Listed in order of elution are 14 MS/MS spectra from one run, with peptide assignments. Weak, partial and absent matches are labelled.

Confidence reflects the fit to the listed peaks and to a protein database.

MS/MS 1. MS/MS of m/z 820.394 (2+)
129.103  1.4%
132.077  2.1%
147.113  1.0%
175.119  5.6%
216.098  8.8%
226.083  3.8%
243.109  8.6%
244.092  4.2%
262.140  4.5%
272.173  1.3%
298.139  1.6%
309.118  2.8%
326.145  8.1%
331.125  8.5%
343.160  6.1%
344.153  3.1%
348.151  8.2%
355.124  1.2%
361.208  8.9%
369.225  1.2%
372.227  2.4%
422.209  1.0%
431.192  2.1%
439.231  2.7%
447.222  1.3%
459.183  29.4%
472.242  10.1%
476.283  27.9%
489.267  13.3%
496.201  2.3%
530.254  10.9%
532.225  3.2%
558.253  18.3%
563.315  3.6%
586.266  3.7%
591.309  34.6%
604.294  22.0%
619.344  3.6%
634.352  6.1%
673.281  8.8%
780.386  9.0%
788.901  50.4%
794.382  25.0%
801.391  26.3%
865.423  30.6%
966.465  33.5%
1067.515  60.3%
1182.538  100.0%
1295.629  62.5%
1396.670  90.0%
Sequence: NQTLDTTAC[Carbamidomethyl]ASTLSR at M+1
Assignment confidence: firm
Other candidates: n/a
Modified residues: carbamidomethylation on C9
Explained intensity: 60%
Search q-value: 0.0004
Order not fixed by the main ion series: N1-Q2, T12-S14
Marked peaks: 175.12 = y1 +R; 476.28 = y4 +TLS; 563.32 = y5 +S; 634.35 = y6 +A; 794.38 = y7 +C[Carbamidomethyl]; 865.42 = y8 +A; 966.47 = y9 +T; 1067.52 = y10 +T; 1182.54 = y11 +D; 1295.63 = y12 +L; 1396.67 = y13 +T; 243.11 = b2 +NQ; 344.15 = b3 +T; 226.08 = b2-NH3; 326.15 = b3-H2O; 439.23 = b4-H2O

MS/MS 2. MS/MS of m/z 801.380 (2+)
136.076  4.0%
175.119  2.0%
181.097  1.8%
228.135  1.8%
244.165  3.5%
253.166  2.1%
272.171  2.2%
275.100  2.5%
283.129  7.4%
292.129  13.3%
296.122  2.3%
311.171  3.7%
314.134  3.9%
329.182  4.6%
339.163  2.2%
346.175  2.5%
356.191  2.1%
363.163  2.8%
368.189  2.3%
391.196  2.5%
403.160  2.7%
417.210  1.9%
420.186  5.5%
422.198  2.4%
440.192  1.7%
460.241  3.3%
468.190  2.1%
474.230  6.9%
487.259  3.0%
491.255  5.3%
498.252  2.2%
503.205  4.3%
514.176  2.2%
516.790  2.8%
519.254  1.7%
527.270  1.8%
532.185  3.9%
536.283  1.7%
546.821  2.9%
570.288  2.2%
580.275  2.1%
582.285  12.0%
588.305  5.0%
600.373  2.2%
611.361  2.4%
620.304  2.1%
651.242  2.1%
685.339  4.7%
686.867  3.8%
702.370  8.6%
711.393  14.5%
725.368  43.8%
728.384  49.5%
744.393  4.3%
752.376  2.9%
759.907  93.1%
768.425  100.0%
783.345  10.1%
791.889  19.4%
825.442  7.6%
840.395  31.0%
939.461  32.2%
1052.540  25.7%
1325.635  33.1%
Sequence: QM[Oxidation]SWLVDHTTNPR at M+1
Assignment confidence: good
Other candidates: n/a
Modified residues: oxidation on M2
Explained intensity: 28%
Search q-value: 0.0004
Order not fixed by the main ion series: Q1-M2, S3-W4, T10-N11
Marked peaks: 175.12 = y1 +R; 272.17 = y2 +P; 487.26 = y4 +TN; 588.31 = y5 +T; 725.37 = y6 +H; 840.40 = y7 +D; 939.46 = y8 +V; 1052.54 = y9 +L; 1325.64 = y11 +SW; 532.19 = b4-NH3

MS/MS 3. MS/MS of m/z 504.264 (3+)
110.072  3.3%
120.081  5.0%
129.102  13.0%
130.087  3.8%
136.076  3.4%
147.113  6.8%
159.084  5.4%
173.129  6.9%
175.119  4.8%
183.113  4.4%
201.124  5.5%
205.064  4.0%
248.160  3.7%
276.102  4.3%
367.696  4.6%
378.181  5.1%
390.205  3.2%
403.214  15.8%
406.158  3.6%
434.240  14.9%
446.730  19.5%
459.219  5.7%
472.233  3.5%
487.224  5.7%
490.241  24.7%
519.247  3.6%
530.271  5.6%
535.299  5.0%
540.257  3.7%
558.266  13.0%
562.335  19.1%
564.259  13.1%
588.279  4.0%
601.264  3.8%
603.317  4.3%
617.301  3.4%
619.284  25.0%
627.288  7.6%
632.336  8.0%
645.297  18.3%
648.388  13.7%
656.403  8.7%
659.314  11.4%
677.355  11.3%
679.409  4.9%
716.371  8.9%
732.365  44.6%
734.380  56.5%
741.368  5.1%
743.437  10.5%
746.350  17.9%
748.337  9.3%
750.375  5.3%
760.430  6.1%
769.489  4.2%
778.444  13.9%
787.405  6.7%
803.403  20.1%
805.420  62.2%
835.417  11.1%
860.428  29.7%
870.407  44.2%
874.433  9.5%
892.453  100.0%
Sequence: unknown

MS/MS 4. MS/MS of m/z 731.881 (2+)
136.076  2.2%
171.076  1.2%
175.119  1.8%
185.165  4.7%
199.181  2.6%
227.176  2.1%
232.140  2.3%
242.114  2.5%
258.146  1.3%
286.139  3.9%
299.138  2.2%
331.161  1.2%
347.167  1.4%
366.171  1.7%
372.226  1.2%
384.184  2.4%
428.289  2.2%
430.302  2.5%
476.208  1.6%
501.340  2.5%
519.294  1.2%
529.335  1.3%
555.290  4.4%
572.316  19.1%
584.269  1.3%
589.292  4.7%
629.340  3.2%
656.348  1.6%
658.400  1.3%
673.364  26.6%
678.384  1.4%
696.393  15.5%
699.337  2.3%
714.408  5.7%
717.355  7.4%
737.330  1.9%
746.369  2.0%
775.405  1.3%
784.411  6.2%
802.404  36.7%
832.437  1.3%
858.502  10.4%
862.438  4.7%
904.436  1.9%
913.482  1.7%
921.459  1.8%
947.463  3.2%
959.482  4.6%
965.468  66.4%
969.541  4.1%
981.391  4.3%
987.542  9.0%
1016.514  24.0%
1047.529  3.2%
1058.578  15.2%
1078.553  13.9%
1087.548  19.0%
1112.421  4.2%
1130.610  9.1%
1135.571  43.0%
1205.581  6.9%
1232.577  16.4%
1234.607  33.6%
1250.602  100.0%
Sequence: LVN[Deamidated]GLYETPSNVR
Assignment confidence: firm
Other candidates: n/a
Modified residues: deamidation on N3
Explained intensity: 55%
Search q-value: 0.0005
Order not fixed by the main ion series: L1-V2, P9-V12
Marked peaks: 175.12 = y1 +R; 572.32 = y5; 673.36 = y6 +T; 802.40 = y7 +E; 965.47 = y8 +Y; 1078.55 = y9 +L; 1135.57 = y10 +G; 1250.60 = y11 +N[Deamidated]; 555.29 = y5-NH3; 947.46 = y8-H2O; 185.17 = a2; 286.14 = internal N[Deamidated]GL; 136.08 = imm(Y)

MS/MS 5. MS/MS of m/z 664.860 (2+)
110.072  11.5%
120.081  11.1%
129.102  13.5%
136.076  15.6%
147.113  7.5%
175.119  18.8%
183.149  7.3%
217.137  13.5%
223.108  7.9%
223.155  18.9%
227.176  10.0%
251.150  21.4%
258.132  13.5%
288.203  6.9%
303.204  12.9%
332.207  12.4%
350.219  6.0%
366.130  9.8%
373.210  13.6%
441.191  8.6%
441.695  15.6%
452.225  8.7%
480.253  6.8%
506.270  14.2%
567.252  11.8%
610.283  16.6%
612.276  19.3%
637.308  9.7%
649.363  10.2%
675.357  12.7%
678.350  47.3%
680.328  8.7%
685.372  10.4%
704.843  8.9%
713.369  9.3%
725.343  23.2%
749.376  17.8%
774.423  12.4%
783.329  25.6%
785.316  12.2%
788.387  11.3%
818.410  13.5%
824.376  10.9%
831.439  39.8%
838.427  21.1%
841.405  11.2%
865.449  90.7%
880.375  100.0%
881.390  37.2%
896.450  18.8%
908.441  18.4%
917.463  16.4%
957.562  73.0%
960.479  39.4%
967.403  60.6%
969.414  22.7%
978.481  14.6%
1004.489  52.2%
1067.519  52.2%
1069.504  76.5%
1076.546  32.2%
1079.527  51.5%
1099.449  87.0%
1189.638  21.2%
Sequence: HLVLDAPTFADK at M+2
Assignment confidence: firm
Other candidates: n/a
Modified residues: none
Explained intensity: 18%
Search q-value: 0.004
Order not fixed by the main ion series: L4-D5, P7-T8, F9-D11
Marked peaks: 147.11 = y1 +K; 480.25 = y4 +FAD; 678.35 = y6 +PT; 749.38 = y7 +A; 1076.55 = y10 +VLD; 1189.64 = y11 +L; 251.15 = b2 +HL; 350.22 = b3 +V; 649.36 = b6 +LDA; 129.10 = y1-H2O; 960.48 = y9-NH3; 332.21 = b3-H2O; 223.16 = a2; 110.07 = imm(H); 120.08 = imm(F)

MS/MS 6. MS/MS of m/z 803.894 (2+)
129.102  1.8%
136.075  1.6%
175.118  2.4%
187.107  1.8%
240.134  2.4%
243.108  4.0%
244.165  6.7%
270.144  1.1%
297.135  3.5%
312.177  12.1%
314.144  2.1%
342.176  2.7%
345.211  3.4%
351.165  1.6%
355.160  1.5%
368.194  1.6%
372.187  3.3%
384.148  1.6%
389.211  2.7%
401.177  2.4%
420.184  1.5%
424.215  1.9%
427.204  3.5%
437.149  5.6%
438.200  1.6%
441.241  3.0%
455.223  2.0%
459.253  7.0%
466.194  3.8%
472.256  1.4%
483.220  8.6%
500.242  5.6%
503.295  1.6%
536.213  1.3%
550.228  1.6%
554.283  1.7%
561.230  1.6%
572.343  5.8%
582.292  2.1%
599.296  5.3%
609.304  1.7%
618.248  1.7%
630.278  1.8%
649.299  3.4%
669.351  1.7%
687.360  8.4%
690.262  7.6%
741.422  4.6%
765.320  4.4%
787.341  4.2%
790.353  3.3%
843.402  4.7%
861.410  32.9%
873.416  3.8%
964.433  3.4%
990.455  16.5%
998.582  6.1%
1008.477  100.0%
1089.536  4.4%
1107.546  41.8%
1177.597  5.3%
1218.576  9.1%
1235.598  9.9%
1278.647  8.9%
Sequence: VSANQVFC[Propionamide]DINTPK
Assignment confidence: good
Other candidates: n/a
Modified residues: propionamide on C8
Explained intensity: 73%
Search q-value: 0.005
Order not fixed by the main ion series: V1-S2, A3-N4, P13-K14
Marked peaks: 244.17 = y2 +PK; 345.21 = y3 +T; 459.25 = y4 +N; 572.34 = y5 +I; 687.36 = y6 +D; 861.41 = y7 +C[Propionamide]; 1008.48 = y8 +F; 1107.55 = y9 +V; 554.28 = y9²⁺; 1235.60 = y10 +Q; 187.11 = b2 +VS; 372.19 = b4 +AN; 500.24 = b5 +Q; 129.10 = y1-H2O; 441.24 = y4-H2O; 669.35 = y6-H2O; 843.40 = y7-H2O; 990.46 = y8-H2O; 1089.54 = y9-H2O; 1218.58 = y10-NH3; 609.30 = y10-H2O²⁺; 240.13 = b3-H2O; 355.16 = b4-NH3; 483.22 = b5-NH3; 582.29 = b6-NH3; 243.11 = internal NQ; 314.14 = internal ANQ; 342.18 = internal NQV; 401.18 = internal SANQ; 437.15 = internal FC[Propionamide]D; 536.21 = internal VFC[Propionamide]D; 550.23 = internal FC[Propionamide]DI

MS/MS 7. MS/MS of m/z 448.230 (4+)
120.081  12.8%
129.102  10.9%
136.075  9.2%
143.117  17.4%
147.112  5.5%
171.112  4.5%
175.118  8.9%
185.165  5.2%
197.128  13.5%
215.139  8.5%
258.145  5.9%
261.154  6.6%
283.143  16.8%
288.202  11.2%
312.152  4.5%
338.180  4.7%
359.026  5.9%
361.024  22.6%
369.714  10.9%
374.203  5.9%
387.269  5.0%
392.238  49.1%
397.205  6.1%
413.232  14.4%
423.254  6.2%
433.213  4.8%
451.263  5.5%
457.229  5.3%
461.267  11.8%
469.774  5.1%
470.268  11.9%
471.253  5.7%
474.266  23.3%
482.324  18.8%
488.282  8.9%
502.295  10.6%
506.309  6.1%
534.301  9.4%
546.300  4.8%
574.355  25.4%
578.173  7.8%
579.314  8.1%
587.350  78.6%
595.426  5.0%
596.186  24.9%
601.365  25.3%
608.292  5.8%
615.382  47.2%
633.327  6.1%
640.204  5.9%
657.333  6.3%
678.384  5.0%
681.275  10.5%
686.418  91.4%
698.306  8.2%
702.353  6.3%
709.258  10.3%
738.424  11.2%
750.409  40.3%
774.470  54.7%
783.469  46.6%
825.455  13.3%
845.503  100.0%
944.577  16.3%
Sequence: TLRFDDKPDYSYLR at M+1
Assignment confidence: tentative
Other candidates: n/a
Marked peaks: 175.12 = y1 +R; 288.20 = y2 +L; 451.26 = y3 +Y; 457.23 = y7²⁺; 215.14 = b2 +TL; 633.33 = b5 +RFD; 197.13 = b2-H2O; 120.08 = imm(F); 136.08 = imm(Y)

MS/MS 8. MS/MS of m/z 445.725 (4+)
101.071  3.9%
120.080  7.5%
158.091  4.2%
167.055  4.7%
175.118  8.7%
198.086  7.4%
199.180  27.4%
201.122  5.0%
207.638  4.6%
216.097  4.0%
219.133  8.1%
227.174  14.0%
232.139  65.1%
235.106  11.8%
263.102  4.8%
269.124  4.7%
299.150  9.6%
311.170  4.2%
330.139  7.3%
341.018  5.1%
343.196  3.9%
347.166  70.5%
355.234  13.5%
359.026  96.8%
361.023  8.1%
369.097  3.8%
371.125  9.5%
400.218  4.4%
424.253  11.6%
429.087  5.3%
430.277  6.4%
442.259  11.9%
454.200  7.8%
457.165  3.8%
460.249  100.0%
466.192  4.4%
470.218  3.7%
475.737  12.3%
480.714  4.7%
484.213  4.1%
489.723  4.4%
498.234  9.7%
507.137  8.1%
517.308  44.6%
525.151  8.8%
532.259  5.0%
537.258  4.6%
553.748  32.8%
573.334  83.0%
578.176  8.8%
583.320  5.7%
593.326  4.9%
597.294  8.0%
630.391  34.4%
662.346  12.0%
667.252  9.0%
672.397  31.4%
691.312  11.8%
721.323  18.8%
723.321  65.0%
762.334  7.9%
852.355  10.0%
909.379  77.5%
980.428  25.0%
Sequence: LIQSAADEGAQVILDGR with an aluminium ion in place of three protons (+23.958 Da) (unlocalised)
Assignment confidence: good
Other candidates: n/a
Marked peaks: 175.12 = y1 +R; 232.14 = y2 +G; 347.17 = y3 +D; 460.25 = y4 +L; 573.33 = y5 +I; 672.40 = y6 +V; 227.17 = b2 +LI; 355.23 = b3 +Q; 442.26 = b4 +S; 723.32 = b7 +AAD[Cation:Al]; 852.36 = b8 +E; 909.38 = b9 +G; 980.43 = b10 +A; 158.09 = y1-NH3; 330.14 = y3-NH3; 424.25 = b4-H2O; 199.18 = a2; 198.09 = internal QS-H2O; 216.10 = internal QS; 369.10 = internal SAAD[Cation:Al]; 400.22 = internal IQSA; 101.07 = imm(Q)

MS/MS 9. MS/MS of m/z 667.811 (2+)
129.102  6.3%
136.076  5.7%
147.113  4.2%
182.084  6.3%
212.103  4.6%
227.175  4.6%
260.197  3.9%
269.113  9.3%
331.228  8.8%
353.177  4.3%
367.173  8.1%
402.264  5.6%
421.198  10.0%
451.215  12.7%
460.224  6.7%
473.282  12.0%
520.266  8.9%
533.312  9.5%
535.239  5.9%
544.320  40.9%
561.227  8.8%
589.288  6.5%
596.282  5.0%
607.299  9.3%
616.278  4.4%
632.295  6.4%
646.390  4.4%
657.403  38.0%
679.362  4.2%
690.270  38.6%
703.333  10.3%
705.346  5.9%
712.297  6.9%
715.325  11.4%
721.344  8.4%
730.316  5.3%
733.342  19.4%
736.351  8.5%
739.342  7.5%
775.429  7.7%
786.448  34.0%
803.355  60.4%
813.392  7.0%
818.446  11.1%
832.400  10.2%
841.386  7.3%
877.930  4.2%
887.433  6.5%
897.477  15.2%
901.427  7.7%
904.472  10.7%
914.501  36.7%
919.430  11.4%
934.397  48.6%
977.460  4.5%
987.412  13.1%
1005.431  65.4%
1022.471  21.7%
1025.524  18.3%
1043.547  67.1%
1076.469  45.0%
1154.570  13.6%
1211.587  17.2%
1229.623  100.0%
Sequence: TPNPWHVSFSY
Assignment confidence: good
Other candidates: n/a
Modified residues: none
Explained intensity: 14%
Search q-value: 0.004
Cleavage: one end was not made by the enzyme
Order not fixed by the main ion series: T1-N3, P4-W5
Marked peaks: 182.08 = y1 +Y; 269.11 = y2 +S; 739.34 = y6; 1022.47 = y8 +PW; 596.28 = b5; 733.34 = b6 +H; 367.17 = b6²⁺; 832.40 = b7 +V; 919.43 = b8 +S; 460.22 = b8²⁺; 715.33 = b6-H2O; 901.43 = b8-H2O; 451.22 = b8-H2O²⁺; 705.35 = a6; 136.08 = imm(Y)

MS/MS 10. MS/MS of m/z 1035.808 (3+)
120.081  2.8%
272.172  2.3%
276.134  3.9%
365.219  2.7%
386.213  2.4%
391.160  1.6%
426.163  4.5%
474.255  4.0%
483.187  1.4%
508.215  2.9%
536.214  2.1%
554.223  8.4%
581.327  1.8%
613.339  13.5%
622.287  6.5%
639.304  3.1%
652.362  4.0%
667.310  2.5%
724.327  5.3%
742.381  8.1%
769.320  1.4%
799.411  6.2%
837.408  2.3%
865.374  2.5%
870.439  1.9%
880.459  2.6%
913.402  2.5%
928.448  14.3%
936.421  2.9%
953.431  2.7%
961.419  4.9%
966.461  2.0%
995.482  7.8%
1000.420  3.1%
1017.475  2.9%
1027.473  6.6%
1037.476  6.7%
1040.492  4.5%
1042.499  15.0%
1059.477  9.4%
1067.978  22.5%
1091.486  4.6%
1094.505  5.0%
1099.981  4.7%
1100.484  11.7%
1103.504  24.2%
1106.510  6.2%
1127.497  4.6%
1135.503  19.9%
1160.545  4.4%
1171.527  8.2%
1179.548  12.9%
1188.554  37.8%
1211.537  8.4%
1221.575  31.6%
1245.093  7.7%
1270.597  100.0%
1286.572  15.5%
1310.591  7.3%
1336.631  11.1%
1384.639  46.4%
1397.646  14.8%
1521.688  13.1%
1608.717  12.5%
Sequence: not identified

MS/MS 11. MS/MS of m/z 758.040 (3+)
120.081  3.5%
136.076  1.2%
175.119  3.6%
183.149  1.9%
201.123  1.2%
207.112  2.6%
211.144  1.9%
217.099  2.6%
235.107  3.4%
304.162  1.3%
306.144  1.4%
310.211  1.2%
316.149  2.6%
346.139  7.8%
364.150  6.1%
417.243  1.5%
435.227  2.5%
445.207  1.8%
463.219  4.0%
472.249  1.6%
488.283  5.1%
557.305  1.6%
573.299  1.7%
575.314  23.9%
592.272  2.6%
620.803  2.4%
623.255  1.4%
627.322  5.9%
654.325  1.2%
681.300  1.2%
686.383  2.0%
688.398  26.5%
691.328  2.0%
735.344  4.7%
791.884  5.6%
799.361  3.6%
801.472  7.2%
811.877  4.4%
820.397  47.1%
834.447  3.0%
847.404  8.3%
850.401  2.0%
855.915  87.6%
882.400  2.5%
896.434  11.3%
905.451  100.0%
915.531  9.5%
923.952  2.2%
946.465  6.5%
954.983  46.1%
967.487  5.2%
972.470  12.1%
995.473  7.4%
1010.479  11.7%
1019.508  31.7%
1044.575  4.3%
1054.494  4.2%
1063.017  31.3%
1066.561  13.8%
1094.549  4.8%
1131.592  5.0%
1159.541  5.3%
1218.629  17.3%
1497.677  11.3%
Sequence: FSEVVAGLNDSSENLLSAIER + a sodium ion in place of a proton (+21.982 Da) (site open)
Assignment confidence: good
Other candidates: n/a
Marked peaks: 175.12 = y1 +R; 304.16 = y2 +E; 417.24 = y3 +I; 488.28 = y4 +A; 575.31 = y5 +S; 688.40 = y6 +L; 915.53 = y8 +NL; 1044.58 = y9 +E; 1131.59 = y10 +S; 1218.63 = y11 +S; 735.34 = y13²⁺ +ND[Cation:Na]; 791.88 = y14²⁺ +L; 820.40 = y15²⁺ +G; 855.92 = y16²⁺ +A; 905.45 = y17²⁺ +V; 954.98 = y18²⁺ +V; 1019.51 = y19²⁺ +E; 1063.02 = y20²⁺ +S; 235.11 = b2 +FS; 364.15 = b3 +E; 463.22 = b4 +V; 557.31 = y5-H2O; 811.88 = y15-NH3²⁺; 847.40 = y16-NH3²⁺; 946.47 = y18-NH3²⁺; 217.10 = b2-H2O; 346.14 = b3-H2O; 445.21 = b4-H2O; 207.11 = a2; 201.12 = internal LS; 316.15 = internal SEV; 120.08 = imm(F)

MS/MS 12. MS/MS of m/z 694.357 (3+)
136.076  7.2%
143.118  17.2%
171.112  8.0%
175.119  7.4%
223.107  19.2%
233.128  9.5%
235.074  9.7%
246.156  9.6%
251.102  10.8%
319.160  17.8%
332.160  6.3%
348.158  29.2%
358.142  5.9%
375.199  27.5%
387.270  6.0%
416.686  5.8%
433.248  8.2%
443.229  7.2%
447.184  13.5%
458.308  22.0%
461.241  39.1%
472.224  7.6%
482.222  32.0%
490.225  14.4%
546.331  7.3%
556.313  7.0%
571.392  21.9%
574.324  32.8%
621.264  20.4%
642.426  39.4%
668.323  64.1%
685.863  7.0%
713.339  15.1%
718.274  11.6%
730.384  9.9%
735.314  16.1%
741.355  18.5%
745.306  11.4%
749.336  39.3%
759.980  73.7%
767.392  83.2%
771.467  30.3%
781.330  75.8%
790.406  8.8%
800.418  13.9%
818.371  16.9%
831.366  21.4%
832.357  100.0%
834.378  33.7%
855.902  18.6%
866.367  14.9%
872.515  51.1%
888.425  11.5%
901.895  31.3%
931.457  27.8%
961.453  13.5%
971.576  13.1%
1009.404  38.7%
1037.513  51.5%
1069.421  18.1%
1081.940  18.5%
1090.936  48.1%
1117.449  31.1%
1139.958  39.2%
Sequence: SM[Oxidation]LIIPEMIGNVVSVYN[Deamidated]GK
Assignment confidence: good
Other candidates: n/a
Modified residues: oxidation on M2 and deamidation on N17
Explained intensity: 29%
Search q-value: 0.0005
Order not fixed by the main ion series: S1-M2, P6-E7, G10-V12, S14-V15, N17-K19
Marked peaks: 319.16 = y3 +N[Deamidated]GK; 482.22 = y4 +Y; 668.32 = y6 +SV; 767.39 = y7 +V; 1037.51 = y10 +GNV; 235.07 = b2 +SM[Oxidation]; 348.16 = b3 +L; 461.24 = b4 +I; 574.32 = b5 +I; 800.42 = b7 +PE; 931.46 = b8 +M; 443.23 = b4-H2O; 556.31 = b5-H2O; 433.25 = a4; 546.33 = a5; 358.14 = internal PEM; 136.08 = imm(Y)

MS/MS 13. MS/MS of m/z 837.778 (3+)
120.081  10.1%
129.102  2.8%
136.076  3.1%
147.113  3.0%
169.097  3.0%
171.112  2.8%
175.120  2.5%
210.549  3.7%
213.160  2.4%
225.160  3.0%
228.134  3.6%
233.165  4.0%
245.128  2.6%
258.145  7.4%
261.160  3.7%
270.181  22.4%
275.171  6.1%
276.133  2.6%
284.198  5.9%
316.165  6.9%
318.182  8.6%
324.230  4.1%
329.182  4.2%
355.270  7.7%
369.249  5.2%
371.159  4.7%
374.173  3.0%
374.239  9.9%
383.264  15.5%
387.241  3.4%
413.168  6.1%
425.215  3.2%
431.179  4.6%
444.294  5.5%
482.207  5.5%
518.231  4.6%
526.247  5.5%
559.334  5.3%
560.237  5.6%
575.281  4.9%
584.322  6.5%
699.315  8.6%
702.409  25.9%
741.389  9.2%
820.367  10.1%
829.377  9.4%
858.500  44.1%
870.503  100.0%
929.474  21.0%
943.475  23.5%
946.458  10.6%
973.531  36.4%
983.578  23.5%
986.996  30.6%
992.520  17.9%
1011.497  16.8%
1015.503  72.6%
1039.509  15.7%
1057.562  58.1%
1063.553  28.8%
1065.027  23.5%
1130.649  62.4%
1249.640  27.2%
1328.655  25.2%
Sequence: unassigned

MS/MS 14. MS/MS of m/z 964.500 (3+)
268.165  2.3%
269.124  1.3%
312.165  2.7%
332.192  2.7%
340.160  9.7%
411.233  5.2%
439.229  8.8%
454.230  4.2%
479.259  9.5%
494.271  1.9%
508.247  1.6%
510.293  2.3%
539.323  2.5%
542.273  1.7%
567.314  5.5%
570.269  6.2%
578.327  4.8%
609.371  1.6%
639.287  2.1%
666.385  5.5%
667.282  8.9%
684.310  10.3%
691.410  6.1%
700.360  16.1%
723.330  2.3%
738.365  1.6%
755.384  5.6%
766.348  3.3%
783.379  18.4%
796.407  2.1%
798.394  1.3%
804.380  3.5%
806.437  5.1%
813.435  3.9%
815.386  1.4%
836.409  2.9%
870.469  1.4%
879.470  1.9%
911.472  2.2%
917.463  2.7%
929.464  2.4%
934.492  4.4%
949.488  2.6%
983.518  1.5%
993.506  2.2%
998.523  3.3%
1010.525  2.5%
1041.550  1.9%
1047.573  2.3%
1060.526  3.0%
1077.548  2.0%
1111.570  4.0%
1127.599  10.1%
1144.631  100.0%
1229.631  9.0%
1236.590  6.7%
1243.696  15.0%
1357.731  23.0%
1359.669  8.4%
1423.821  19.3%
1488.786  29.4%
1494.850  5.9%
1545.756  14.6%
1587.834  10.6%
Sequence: APEIVVPGGYAGPLTYEVQLLDFENAK at M+1
Assignment confidence: good
Other candidates: n/a
Modified residues: none
Explained intensity: 5%
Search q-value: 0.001
Order not fixed by the main ion series: A1-V5, P7-Y10, A11-G12, P13-V18, D22-E24, N25-K27
Marked peaks: 332.19 = y3 +NAK; 723.33 = y6 +DFE; 836.41 = y7 +L; 949.49 = y8 +L; 1077.55 = y9 +Q; 510.29 = b5; 609.37 = b6 +V; 983.52 = b10; 1111.57 = b12 +AG; 1060.53 = y9-NH3

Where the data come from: Species sampled: Polytomella sp. SAG 198.80. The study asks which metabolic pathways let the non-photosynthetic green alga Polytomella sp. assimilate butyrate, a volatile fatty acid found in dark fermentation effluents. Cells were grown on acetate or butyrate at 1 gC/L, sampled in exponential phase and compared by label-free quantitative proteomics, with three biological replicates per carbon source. Experimental condition: strain: SAG 198.80; material: cells; medium: HBP medium with butyrate (1 gC/L); time: exponential growth phase. The sample was digested using trypsin. Spectra were acquired on Q Exactive HF.